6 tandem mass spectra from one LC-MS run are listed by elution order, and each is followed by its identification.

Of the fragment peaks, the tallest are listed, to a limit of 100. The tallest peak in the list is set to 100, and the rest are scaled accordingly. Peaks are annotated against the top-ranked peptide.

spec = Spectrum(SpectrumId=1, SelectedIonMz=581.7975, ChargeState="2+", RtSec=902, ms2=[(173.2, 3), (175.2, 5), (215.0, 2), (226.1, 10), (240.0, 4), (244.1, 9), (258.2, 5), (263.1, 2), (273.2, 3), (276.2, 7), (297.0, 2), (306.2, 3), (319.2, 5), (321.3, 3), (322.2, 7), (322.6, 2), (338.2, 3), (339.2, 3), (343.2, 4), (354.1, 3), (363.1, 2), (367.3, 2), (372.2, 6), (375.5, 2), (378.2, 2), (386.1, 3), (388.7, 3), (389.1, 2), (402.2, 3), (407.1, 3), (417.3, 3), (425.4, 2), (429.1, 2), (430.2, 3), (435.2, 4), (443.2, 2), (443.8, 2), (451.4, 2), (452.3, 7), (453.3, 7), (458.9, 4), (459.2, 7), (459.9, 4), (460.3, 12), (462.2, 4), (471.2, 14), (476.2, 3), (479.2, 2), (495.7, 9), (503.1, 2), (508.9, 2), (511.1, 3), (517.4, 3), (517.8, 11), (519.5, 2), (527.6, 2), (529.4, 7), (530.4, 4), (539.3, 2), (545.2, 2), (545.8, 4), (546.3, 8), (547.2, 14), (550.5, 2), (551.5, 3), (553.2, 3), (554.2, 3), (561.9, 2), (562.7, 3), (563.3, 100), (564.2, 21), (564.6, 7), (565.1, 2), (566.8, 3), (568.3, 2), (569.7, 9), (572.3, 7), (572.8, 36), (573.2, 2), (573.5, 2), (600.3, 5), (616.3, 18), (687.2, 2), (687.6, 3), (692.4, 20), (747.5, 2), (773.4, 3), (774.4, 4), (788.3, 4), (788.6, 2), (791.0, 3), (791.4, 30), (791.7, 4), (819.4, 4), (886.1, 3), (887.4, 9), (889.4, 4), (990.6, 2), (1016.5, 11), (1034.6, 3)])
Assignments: y_2 +EK at 276.2 | y_4 +SV at 462.2 | y_5 +T at 563.3 | y_6 +E at 692.4 | y_7 +V at 791.4 | y_8++ +K at 460.3 | y_9 +D at 1034.6 | y_9++ at 517.8 | b_3 +GAD at 244.1 | b_4 +K at 372.2 | b_5 +V at 471.2 | b_6 +E at 600.3 | b_9 +TSV at 887.4 | b_10 +E at 1016.5 | y_5-NH3 at 546.3 | b_3-H2O at 226.1 | precursor-H2O++ at 572.8 | y_5 iso1 at 564.2
Potential peptides:
1. GADKVETSVEK (secure, 99%)
Calculated monoisotopic mass: 1161.5877 Da
Protein: Eukaryotic translation initiation factor 3 subunit A (AB1Y20_015703, A0AB34JZA6)
Location: 645-655
Organism: Prymnesium parvum
Residues the ladder does not order: G1-A2, S8-V9

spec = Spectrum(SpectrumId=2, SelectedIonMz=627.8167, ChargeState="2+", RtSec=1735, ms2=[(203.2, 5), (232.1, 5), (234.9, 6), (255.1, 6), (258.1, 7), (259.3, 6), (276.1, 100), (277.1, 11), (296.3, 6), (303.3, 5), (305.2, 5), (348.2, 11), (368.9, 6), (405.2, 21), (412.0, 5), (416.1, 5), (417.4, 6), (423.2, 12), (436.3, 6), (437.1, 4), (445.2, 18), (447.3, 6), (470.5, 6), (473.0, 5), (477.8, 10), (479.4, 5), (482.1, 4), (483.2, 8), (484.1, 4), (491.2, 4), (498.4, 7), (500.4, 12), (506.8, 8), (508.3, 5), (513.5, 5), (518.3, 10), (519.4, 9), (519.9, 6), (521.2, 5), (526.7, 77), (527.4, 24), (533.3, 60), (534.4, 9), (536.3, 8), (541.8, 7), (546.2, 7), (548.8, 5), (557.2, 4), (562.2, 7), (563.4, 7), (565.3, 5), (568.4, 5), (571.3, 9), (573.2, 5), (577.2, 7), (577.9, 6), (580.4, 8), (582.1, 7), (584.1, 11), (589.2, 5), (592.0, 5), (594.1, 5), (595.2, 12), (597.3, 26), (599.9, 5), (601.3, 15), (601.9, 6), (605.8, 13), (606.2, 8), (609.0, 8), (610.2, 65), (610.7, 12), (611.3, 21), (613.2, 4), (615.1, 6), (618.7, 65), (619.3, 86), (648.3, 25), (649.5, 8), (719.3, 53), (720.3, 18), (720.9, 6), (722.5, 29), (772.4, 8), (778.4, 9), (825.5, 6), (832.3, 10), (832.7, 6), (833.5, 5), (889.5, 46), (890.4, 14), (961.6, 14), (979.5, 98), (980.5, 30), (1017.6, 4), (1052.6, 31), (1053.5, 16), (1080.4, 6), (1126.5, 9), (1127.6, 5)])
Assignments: y_2 +TR at 276.1 | y_4 +KE at 533.3 | y_5 +D at 648.3 | y_6 +A at 719.3 | y_8 +GL at 889.5 | y_8++ at 445.2 | y_9 +Y at 1052.6 | y_9++ at 526.7 | b_2 +TT at 203.2 | b_4 +YG at 423.2 | b_5 +L at 536.3 | b_7 +AD at 722.5 | b_9 +KE at 979.5 | b_3-H2O at 348.2 | b_5-H2O at 518.3 | b_6-H2O at 589.2 | a_5 at 508.3 | y_3 or b_4-H2O at 405.2 | y_7 or b_8-H2O at 832.3 | precursor-H2O++ at 619.3 | y_4 iso1 at 534.4 | y_5 iso1 at 649.5 | y_6 iso1 at 720.3 | y_8 iso1 at 890.4 | b_9 iso1 at 980.5 | y_9 iso1 at 1053.5
Potential peptides:
1. TTYGLADKETR (secure, 99%)
Calculated monoisotopic mass: 1253.6252 Da
Protein: Lysine--tRNA ligase (AB1Y20_018299, A0AB34JPL7)
Location: 300-310
Organism: Prymnesium parvum
Residues the ladder does not order: K8-E9, T10-R11

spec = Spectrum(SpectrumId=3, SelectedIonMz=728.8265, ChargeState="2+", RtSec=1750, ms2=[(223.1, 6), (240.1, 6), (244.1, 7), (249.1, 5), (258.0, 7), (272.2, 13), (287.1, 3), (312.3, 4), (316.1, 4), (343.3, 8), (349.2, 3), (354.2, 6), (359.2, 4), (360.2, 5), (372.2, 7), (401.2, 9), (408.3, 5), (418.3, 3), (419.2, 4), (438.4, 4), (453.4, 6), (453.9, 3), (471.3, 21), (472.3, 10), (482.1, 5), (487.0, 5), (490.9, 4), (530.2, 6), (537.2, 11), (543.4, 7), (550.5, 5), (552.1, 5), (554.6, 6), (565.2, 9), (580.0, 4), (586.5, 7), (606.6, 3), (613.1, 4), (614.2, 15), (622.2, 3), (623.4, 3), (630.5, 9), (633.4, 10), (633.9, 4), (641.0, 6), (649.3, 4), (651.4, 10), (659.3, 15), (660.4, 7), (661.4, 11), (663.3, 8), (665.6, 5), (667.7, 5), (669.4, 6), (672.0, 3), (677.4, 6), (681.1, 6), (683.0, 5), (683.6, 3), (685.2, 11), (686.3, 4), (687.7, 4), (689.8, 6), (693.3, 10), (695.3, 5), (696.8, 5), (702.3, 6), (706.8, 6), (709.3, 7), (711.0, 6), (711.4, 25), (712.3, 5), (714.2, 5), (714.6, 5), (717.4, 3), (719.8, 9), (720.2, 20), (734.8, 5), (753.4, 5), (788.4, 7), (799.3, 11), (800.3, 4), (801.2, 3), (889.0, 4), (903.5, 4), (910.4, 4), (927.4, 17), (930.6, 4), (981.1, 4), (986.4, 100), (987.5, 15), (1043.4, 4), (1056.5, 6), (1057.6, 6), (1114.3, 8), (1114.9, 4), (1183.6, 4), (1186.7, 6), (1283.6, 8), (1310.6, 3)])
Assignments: y_2 +PR at 272.2 | y_3 +E at 401.2 | y_4 +E at 530.2 | y_5 +E at 659.3 | y_6 +E at 788.4 | y_8 +PT at 986.4 | b_5 at 471.3 | b_7 +PT at 669.4 | b_9 +EE at 927.4 | b_10 +E at 1056.5 | y_11-NH3 at 1283.6 | b_9-NH3 at 910.4 | precursor-H2O++ at 719.8 | y_5 iso1 at 660.4 | y_8 iso1 at 987.5
Potential peptides:
1. VGGEQPTEEEEPR (secure, 99%)
Calculated monoisotopic mass: 1455.6478 Da
Protein: Uncharacterized protein (AB1Y20_023606, A0AB34JHK3)
Location: 633-645
Organism: Prymnesium parvum
Residues the ladder does not order: V1-Q5, P6-T7, P12-R13

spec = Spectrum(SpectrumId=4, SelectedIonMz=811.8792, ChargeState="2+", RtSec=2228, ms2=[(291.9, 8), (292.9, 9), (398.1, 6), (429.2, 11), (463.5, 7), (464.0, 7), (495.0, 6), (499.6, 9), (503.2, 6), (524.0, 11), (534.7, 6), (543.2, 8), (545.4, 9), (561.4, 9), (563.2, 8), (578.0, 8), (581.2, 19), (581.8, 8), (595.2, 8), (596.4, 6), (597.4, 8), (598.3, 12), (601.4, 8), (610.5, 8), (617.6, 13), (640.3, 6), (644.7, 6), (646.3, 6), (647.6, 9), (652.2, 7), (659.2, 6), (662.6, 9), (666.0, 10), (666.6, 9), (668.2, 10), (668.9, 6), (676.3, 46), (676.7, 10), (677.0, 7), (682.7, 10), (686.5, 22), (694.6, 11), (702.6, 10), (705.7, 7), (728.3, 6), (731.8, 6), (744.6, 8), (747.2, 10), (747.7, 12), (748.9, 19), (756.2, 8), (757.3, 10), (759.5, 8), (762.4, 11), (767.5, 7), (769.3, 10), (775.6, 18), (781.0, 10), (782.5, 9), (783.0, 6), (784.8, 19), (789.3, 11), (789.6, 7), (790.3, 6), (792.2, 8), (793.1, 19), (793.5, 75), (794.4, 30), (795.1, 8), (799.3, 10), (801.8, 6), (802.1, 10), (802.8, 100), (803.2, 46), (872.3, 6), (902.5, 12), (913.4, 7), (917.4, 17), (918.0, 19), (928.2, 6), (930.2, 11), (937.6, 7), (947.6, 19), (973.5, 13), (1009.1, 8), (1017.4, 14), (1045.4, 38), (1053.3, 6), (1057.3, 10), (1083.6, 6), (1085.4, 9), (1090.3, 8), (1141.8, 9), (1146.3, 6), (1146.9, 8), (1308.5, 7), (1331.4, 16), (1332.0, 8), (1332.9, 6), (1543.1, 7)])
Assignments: y_4 at 429.2 | y_6 +SC(cam) at 676.3 | y_7 +I at 789.3 | y_8 +Q at 917.4 | y_9 +Q at 1045.4 | y_12 +GQT at 1331.4 | y_12++ at 666.6 | y_13++ +Y at 747.7 | b_2 +QY at 291.9 | b_5 +GQT at 578.0 | b_8 +QQI at 947.6 | b_11 +SC(cam)N at 1308.5 | y_6-NH3 at 659.2 | b_5-NH3 at 561.4 | b_9-NH3 at 1017.4 | precursor-H2O++ at 802.8
Potential peptides:
1. QYGQTQQISC(cam)NPAK (secure, 99%)
Calculated monoisotopic mass: 1621.7519 Da
Protein: Uncharacterized protein (AB1Y20_008246, A0AB34IUX7)
Location: 447-460
Organism: Prymnesium parvum
Residues the ladder does not order: G3-T5, S9-C10, P12-K14

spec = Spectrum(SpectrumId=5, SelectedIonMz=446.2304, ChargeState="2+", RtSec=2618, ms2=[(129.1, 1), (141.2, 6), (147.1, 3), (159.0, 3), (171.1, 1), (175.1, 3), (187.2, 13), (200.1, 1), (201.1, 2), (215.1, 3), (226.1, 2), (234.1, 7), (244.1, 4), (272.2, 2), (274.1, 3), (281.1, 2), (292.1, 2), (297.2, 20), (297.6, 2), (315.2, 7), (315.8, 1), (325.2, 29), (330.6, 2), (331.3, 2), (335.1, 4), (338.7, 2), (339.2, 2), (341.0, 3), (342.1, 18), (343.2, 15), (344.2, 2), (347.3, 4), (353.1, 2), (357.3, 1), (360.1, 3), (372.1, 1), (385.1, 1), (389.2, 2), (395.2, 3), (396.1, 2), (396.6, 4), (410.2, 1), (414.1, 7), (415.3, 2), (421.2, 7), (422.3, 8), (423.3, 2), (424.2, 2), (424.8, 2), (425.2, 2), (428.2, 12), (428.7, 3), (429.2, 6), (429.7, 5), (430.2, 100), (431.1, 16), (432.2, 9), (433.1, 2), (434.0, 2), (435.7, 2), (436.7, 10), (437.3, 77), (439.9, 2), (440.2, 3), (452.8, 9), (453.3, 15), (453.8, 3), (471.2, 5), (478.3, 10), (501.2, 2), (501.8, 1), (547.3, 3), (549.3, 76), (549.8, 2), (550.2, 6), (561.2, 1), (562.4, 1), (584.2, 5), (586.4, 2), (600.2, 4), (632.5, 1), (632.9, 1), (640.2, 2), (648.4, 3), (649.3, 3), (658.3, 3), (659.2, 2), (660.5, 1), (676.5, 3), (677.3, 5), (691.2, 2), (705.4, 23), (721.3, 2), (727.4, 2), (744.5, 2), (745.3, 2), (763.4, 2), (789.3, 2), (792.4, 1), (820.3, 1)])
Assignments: y_1 +K at 147.1 | y_2 +S at 234.1 | y_3 +L at 347.3 | y_4 +M at 478.3 | y_5 +A at 549.3 | y_6 +V at 648.4 | y_7 +G at 705.4 | b_2 +AD at 187.2 | b_3 +G at 244.1 | b_5 +VA at 414.1 | b_7 +ML at 658.3 | b_8 +S at 745.3 | b_4-H2O at 325.2 | a_2 at 159.0 | precursor-H2O++ at 437.3 | b_5 iso1 at 415.3 | b_7 iso1 at 659.2
Potential peptides:
1. ADGVAMLSK (secure, 99%)
Calculated monoisotopic mass: 890.4532 Da
Protein: Uncharacterized protein (AB1Y20_003340, A0AB34JDD2)
Location: 95-103
Organism: Prymnesium parvum
Residues the ladder does not order: A1-D2

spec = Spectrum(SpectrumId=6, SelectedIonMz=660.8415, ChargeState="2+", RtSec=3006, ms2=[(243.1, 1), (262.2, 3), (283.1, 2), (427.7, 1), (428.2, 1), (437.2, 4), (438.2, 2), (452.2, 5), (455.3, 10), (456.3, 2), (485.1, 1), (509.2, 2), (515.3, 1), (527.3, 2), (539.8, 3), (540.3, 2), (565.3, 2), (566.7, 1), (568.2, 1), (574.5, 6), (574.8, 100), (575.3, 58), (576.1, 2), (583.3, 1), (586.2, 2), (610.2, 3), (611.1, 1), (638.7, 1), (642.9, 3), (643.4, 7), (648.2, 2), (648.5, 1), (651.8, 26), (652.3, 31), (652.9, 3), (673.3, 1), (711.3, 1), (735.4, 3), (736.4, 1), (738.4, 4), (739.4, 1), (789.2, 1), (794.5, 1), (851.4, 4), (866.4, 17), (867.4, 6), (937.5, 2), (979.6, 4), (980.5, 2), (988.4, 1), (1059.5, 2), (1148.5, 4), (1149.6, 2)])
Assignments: y_5 at 610.2 | y_6 +Q at 738.4 | y_7 +L at 851.4 | y_9 +GA at 979.6 | y_10++ +V at 539.8 | b_5-H2O at 452.2 | b_6-H2O at 565.3 | precursor-H2O++ at 652.3 | y_5 iso1 at 611.1 | y_6 iso1 at 739.4 | y_9 iso1 at 980.5
Potential peptides:
1. ELVGALQTM(ox)NTK (secure, 99%)
Calculated monoisotopic mass: 1319.6755 Da
Protein: legumain (AB1Y20_009261, A0AB34K1L1)
Location: 159-170
Organism: Prymnesium parvum
Residues the ladder does not order: E1-L2, G4-A5, T8-K12

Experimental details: The sample under study is from Prymnesium parvum. Lyophilized cells lysed in urea/SDS buffer, sonicated, reduced (DTT), alkylated (IAA), trypsin digested; nanoLC C18 (150 mm) 183-min gradient, Orbitrap Fusion positive mode, data-dependent HCD with ion-trap MS2. Recorded for this sample: strain: 12B1; material: lyophilized cell pellet; extract: tryptic peptides (urea/SDS lysate). enzyme=trypsin. Mass spectrometer: Orbitrap Fusion. Fragmentation method: CID. The fragment scans are low resolution (about ±0.5 m/z).